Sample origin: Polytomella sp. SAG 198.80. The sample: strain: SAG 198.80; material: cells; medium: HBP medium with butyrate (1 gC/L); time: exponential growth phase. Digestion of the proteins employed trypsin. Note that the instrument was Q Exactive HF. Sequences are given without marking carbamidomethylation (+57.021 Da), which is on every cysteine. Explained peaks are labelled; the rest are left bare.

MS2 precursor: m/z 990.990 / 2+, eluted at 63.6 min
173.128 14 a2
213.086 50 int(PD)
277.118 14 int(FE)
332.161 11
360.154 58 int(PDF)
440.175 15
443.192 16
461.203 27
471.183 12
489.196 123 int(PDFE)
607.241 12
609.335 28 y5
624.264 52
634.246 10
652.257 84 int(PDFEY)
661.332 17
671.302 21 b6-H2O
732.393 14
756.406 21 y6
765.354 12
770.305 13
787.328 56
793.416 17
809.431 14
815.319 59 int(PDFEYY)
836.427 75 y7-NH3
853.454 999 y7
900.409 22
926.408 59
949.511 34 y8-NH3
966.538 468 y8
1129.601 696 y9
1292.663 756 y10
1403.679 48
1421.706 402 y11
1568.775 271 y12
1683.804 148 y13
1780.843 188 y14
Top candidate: SLPDFEYYLPFGLTYR
Match probability: 0.99
Competing matches: none in contention
Modifications: none; Chemical formula: C97H133N19O26; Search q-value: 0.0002; Observed mass: 1979.965 Da; Order not shown by the fragments: S1-L2, G12-R16